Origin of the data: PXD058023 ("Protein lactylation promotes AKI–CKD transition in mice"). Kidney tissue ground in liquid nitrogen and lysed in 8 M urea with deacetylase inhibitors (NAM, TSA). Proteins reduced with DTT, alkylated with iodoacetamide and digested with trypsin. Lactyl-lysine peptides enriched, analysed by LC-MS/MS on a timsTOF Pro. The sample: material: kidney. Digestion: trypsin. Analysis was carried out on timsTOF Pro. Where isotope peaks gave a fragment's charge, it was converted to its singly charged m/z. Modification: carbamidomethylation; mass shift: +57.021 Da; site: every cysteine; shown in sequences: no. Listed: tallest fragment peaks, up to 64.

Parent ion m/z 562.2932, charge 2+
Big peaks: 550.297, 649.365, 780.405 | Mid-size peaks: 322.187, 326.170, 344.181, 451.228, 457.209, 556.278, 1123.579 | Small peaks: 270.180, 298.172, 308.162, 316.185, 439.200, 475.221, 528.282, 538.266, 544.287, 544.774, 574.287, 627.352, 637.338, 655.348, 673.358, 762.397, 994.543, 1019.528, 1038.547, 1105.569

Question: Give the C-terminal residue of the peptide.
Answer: Arginine (R).

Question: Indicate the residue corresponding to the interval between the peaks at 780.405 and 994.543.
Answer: A difference of 214.138 is observed; it matches lysine (K) with hydroxyisobutyrylation, residue mass 214.132.

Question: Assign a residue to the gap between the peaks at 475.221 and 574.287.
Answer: Delta = 99.066; match: valine (V) (residue mass 99.068).

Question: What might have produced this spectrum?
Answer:
1. EK(+86.04)MVVEFR - 0.90

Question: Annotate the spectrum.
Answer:
- a2, 316.185
- y2, 322.187
- b2-H2O, 326.170
- b2, 344.181
- y3, 451.228
- b3-H2O, 457.209
- b3, 475.221
- y4, 550.297
- b4-H2O, 556.278
- b4, 574.287
- y5, 649.365
- b5-H2O, 655.348
- b5, 673.358
- y6-H2O, 762.397
- y6, 780.405
- y7, 994.543
- precursor, 1123.579

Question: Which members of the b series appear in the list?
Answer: b2, b3, b4 and b5.